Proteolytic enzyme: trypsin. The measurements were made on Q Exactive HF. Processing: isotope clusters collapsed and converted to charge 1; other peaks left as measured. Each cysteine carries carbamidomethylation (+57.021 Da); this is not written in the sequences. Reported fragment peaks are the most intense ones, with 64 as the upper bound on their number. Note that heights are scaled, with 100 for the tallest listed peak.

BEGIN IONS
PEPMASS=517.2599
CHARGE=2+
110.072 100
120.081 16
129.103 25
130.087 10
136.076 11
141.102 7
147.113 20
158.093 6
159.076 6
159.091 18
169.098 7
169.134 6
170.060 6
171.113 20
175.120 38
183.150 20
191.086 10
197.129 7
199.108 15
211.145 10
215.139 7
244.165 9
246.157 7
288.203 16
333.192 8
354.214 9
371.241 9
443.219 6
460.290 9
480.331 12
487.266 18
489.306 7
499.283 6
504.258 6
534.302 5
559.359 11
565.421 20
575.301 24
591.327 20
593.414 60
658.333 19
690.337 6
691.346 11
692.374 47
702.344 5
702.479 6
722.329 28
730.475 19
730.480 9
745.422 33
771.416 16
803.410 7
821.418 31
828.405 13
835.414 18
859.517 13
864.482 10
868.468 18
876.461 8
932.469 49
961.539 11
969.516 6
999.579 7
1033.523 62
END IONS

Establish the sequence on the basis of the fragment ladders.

The precursor has m/z 517.2599 and charge 2+, which gives a neutral mass of 1032.505 Da.

The y ladder begins at 19.018 (water plus a proton) and is read from the C-terminus:
y1 147.113: +128.095 = K
y2 333.192: +186.079 = W
y4 504.258: +171.066 = a gap that may be G + N (this step gives no order)
y5 575.301: +71.043 = A
y6 722.329: +147.028 = M(+15.99)
y7 835.414: +113.085 = L/I
y8 932.469: +97.055 = P
The last y ion falls 101.04 short of MH+, which corresponds to T

Together the steps give TPLM(+15.99)A<gap 171.066>WK, with each open stretch written as its mass. I and L are not distinguished.

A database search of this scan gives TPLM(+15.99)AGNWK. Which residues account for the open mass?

171.066: GN, 171.064 by calculation
Calculated mass 1032.506 Da; observed 1032.505 Da.

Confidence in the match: very high
Assignments: 129.103 [y1-H2O], 130.087 [y1-NH3], 147.113 [y1], 159.091 [imm W], 171.113 [a2], 199.108 [b2], 333.192 [y2], 504.258 [y4], 575.301 [y5], 658.333 [y6-CH4SO], 722.329 [y6], 771.416 [y7-CH4SO], 835.414 [y7], 868.468 [y8-CH4SO], 932.469 [y8]